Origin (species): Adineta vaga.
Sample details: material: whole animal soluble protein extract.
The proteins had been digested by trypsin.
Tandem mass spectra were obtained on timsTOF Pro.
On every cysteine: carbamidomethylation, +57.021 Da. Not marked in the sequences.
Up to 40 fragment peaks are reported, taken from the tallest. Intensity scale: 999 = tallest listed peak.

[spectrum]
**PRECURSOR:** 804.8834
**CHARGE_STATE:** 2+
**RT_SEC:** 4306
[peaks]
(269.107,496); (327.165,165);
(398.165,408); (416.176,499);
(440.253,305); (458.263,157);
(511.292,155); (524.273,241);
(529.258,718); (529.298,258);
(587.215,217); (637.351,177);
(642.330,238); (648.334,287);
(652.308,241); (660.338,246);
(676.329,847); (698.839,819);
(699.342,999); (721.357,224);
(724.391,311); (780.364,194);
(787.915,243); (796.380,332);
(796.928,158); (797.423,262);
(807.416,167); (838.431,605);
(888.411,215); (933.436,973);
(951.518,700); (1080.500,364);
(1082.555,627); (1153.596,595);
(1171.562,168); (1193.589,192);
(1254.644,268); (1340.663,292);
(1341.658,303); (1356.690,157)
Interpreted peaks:
* 721.357 = y_6
* 933.436 = y_8
* 1080.500 = y_9
* 1193.589 = y_10
* 1340.663 = y_11
* 269.107 = b_2
* 416.176 = b_3
* 529.258 = b_4
* 676.329 = b_5
* 888.411 = b_7
* 398.165 = b_3-H2O
* 648.334 = a_5
* 1341.658 = y_11 13C
ID: HMFLFPDINEMSK [0.90]
Mods: none
Calculated mass: 1607.7476 Da
Share of listed intensity explained: 39%
Backbone bonds with an ion: 5 of 12
Observed mass: 1607.752 Da